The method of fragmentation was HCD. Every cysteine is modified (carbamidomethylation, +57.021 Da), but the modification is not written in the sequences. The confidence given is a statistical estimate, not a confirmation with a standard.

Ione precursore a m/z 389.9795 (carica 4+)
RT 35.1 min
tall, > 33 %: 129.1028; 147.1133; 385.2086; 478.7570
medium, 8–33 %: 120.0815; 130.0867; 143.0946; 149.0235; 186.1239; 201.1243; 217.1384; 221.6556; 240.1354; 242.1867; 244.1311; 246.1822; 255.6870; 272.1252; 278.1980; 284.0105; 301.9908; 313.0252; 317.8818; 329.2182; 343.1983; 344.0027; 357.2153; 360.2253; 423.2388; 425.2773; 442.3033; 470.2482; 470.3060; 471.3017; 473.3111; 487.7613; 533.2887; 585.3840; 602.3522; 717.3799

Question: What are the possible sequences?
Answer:
* LKDIIEKDELNVK (prob. 99%)

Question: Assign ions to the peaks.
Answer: [(129.1028, "y1-H2O+"), (130.0867, "y1-NH3+"), (147.1133, "y1+"), (242.1867, "b2+"), (244.1311, "internal KD"), (246.1822, "y2+"), (329.2182, "a3+"), (343.1983, "y3-NH3+"), (357.2153, "b3+"), (360.2253, "y3+"), (423.2388, "y7++"), (473.3111, "y4+"), (478.7570, "y8-H2O++"), (487.7613, "y8++"), (602.3522, "y5+"), (717.3799, "y6+")]

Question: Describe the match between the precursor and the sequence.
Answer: The m/z should be 389.9778 in theory, so the error is +4.3 ppm.

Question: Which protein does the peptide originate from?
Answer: Kelch-like protein 10 (KLHL10, Q6JEL2), residues 186 to 198.